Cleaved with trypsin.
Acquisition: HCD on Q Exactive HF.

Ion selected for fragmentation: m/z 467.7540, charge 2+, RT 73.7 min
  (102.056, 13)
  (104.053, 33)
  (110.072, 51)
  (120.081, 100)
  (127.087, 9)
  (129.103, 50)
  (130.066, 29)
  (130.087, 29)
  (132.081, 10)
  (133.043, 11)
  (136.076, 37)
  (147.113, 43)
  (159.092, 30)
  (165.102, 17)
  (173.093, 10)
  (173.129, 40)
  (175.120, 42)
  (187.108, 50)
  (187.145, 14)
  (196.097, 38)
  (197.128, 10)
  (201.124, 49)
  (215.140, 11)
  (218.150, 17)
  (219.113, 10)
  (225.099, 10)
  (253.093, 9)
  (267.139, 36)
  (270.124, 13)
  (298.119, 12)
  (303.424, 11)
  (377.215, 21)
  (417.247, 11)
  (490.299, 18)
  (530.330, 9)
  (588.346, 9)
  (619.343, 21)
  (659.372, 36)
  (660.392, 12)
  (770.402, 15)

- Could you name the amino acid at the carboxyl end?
  Arginine [R].

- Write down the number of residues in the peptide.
  It has 7 residues.

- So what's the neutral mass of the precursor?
  (m/z − 1.00728) × 2 = 933.493 Da.

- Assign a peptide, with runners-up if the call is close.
  FQEILER (90%)

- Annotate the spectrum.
  y1 (175.120), y3 (417.247), y4 (530.330), y5 (659.372), y6-17 (770.402), immonium E (102.056), immonium F (120.081)

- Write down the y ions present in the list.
  y1, y3, y4 and y5.